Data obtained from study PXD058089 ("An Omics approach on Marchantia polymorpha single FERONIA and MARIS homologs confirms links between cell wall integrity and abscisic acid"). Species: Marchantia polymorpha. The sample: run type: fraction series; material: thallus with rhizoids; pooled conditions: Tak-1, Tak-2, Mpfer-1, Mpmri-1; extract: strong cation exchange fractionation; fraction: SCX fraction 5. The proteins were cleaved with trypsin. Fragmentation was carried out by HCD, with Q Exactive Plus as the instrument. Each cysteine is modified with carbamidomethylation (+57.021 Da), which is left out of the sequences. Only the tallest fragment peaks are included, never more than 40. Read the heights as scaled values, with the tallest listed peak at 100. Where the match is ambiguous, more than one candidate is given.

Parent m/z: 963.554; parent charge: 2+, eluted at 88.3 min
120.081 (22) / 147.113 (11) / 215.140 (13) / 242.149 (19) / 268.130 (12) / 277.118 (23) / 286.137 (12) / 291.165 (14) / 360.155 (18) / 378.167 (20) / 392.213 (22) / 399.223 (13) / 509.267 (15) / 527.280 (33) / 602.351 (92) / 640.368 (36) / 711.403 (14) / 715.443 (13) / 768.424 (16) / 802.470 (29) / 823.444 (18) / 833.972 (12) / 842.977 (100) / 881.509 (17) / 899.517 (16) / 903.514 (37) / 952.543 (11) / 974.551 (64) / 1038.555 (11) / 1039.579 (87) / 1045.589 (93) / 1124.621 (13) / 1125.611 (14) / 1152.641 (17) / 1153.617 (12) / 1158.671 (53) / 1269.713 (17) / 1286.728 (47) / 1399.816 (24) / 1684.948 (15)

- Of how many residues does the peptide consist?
  It contains 20 residues.

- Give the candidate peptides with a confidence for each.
  GALPSTLQLAATSLPITGSK
Chance of being right: 99%
Other candidates: none in contention

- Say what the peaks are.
  147.113 -> y1, 215.140 -> internal TL, 242.149 -> b3, 268.130 -> internal PST-H2O, 286.137 -> internal PST, 291.165 -> y3, 392.213 -> y4, 399.223 -> internal LPST, 509.267 -> b6-H2O, 527.280 -> b6, 602.351 -> y6, 640.368 -> b7, 768.424 -> b8, 802.470 -> y8, 833.972 -> y17-H2O^2, 842.977 -> y17^2, 881.509 -> b9, 899.517 -> y18^2, 903.514 -> y9, 952.543 -> b10, 974.551 -> y10, 1045.589 -> y11, 1124.621 -> b12, 1158.671 -> y12, 1269.713 -> y13-NH3, 1286.728 -> y13, 1399.816 -> y14, 1684.948 -> y17

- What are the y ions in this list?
  y1, y3, y4, y6, y8, y9, y10, y11, y12, y13, y14, y17 and y18.